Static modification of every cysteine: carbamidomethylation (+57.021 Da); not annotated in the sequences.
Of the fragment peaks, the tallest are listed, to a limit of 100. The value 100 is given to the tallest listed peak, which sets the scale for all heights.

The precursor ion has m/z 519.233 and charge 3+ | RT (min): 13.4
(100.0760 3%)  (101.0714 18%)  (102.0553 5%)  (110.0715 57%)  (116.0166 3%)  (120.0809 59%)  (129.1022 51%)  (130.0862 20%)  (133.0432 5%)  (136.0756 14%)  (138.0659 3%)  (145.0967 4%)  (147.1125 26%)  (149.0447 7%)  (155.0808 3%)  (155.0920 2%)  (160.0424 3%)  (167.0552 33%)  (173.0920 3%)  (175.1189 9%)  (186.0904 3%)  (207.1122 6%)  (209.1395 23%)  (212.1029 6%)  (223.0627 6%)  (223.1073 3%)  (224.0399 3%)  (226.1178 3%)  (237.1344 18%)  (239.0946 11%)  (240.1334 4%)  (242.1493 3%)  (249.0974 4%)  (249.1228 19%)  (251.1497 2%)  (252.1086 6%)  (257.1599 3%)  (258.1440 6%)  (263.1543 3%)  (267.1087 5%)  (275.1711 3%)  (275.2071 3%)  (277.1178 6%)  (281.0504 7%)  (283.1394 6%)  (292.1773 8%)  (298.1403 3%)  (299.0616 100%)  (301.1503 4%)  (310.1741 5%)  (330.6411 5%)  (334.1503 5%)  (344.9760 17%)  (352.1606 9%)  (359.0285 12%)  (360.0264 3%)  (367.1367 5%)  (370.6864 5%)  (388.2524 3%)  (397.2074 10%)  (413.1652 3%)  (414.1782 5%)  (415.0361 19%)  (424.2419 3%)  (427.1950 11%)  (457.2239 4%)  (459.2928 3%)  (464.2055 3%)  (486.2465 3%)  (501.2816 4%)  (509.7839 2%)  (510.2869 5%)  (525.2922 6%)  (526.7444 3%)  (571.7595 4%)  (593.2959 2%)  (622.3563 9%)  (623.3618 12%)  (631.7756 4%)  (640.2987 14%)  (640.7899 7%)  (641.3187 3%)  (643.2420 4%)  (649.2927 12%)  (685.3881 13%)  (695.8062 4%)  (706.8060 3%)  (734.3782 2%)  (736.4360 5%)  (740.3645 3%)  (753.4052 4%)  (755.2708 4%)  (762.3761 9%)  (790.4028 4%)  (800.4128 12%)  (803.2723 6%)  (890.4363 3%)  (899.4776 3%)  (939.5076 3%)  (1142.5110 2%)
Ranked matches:
1. FEHNDCLDKSYK [0.99]
Matched intensity: 37%
Cleavages seen: 8 of 11
Observed mass: 1554.677 Da
Order not fixed by the main ion series: F1-E2, N4-D5, L7-D8
Identified fragments:
147.11  y1+
310.17  y2+
397.21  y3+
263.15  y4++
753.41  y6+
457.22  y7++
1142.51  y9+
571.76  y9++
427.20  y10+++
277.12  b2+
414.18  b3+
643.24  b5+
803.27  b6+
129.10  y1-H2O+
130.09  y1-NH3+
631.78  y10-NH3++
695.81  y11-H2O++
249.12  a2+
367.14  internal HND
102.06  imm E
110.07  imm H
120.08  imm F
133.04  imm C(cam)
136.08  imm Y

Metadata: Sample: Homo sapiens. Sample conditions: material: ejaculated spermatozoa. Digestion: trypsin. Peptides were fragmented with HCD.